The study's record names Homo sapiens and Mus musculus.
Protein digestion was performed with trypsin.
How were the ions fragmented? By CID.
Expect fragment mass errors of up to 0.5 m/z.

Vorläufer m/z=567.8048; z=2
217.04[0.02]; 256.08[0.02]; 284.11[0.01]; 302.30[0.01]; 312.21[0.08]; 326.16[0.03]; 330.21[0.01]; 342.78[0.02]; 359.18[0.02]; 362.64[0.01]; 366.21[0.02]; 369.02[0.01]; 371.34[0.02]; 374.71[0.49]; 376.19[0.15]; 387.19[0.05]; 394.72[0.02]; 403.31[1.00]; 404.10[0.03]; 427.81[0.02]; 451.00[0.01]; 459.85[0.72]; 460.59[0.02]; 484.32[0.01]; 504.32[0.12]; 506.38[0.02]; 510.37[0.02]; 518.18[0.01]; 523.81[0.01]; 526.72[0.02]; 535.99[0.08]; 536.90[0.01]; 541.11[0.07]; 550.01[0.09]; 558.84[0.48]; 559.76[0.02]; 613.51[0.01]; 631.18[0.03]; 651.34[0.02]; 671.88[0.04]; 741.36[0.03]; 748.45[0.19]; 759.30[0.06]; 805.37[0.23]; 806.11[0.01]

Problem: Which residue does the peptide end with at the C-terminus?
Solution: K, that is, lysine.

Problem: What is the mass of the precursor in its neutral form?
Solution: Applying (m/z − 1.00728) × 2 yields 1133.595 Da.

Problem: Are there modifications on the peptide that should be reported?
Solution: Yes, namely oxidation on M6 and a TMT 6/10/11-plex tag on K8.

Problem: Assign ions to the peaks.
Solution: b3-H2O = 312.21, y4^2 = 374.71, y1 = 376.19, b4 = 387.19, y5^2 = 403.31, y6^2 = 459.85, y2 = 504.32, p-H2O^2 = 558.84, b6 = 631.18, b7-H2O = 741.36, y4 = 748.45, b7 = 759.30, y5 = 805.37

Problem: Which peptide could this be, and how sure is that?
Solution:
- DTLGPM[+15.9949]QK[+229.1629] (0.99)

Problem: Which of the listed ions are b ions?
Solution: b4, b6 and b7.

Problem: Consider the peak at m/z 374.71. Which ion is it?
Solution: The peak at m/z 374.71 comes from y4^2, that is, the last 4 residues (PMQK), charge 2+.